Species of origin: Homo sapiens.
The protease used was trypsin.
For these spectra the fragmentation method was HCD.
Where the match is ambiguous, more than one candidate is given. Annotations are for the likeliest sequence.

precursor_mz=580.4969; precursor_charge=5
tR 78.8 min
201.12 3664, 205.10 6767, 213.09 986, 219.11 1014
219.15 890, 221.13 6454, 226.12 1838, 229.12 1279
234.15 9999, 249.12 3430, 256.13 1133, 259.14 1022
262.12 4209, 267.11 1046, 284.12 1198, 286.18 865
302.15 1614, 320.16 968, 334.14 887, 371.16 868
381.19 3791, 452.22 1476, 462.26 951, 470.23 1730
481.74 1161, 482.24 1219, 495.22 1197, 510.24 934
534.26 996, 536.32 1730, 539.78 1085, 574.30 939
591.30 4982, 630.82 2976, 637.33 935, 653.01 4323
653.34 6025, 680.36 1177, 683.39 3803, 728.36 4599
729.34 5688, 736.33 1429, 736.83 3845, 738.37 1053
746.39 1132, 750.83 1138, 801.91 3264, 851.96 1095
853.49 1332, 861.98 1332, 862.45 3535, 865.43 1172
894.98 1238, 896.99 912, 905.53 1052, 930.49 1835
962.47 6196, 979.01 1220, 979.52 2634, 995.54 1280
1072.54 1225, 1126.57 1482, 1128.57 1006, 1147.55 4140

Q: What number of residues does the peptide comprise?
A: Number of residues: 27.

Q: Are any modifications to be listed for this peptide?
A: No, none.

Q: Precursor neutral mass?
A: Computed: 2897.448 Da. Method: (m/z − 1.00728) × 5.

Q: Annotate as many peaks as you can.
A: 201.12 is internal-VT; 205.10 is b2; 213.09 is internal-DP; 219.11 is internal-FA; 221.13 is internal-TF-CO; 226.12 is internal-QP; 229.12 is internal-LD; 234.15 is y2; 249.12 is internal-TF; 256.13 is internal-PAS; 262.12 is b3; 267.11 is internal-HE; 284.12 is internal-ADP; 302.15 is internal-TFA-H2O; 320.16 is internal-TFA; 334.14 is internal-FAD; 371.16 is internal-DPAS; 462.26 is y4; 470.23 is internal-PASVD; 481.74 is y8(2+); 482.24 is y8(2+) isotope; 495.22 is internal-HELD; 591.30 is y5; 630.82 is y11(2+); 653.01 is y18(3+); 653.34 is y18(3+) isotope; 680.36 is y12(2+); 728.36 is y6; 738.37 is b7-H2O; 801.91 is y14(2+); 865.43 is y7; 894.98 is y16(2+); 930.49 is y17(2+); 962.47 is y8; 979.01 is y18(2+); 979.52 is y18(2+) isotope; 1147.55 is y10

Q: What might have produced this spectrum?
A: GFGFVTFADPASVDKVLGQPHHELDSK [99%]

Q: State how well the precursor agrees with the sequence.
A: Theory gives m/z 580.4942; the error is then +4.6 ppm.

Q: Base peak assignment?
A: The annotation at m/z 234.15 is y2, which stands for the last 2 residues (SK), charge 1+.

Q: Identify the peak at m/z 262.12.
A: m/z 262.12 is labelled b3, which refers to the first 3 residues (GFG), charge 1+.